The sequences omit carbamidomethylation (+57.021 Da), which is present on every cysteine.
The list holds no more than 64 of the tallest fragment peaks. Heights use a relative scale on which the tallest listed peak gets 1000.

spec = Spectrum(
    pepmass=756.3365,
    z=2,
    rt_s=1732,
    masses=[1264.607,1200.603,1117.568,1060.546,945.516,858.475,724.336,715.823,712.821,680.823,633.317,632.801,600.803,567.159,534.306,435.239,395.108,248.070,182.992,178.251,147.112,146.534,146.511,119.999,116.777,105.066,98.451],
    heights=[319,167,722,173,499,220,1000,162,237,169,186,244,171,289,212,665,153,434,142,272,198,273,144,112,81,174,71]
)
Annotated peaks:
147.11 y1
435.24 y3
534.31 y4
858.48 y8
945.52 y9
1060.55 y10
1117.57 y11
1264.61 y12
632.80 y12 2+
712.82 y13 2+
248.07 b2
395.11 b3
567.16 b5
1200.60 y12-CH4SO
600.80 y12-CH4SO 2+
680.82 y13-CH4SO 2+
724.34 precursor-CH4SO 2+
Hits:
1) SCM(+15.99)GDSGGPLVCKK [99%]
Molecular formula: C59H102N18O22S3 | Precursor error: +0.4 ppm | Explained intensity: 78% | Bonds covered: 9 of 13 | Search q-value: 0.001 | Neutral mass: 1510.658 Da | Specificity: one end was not made by the enzyme | Order taken from the database: G7-L10, C12-K13

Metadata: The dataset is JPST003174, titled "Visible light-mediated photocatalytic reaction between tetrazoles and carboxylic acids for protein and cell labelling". Peptides were generated by digestion with trypsin. Spectra were acquired by HCD fragmentation.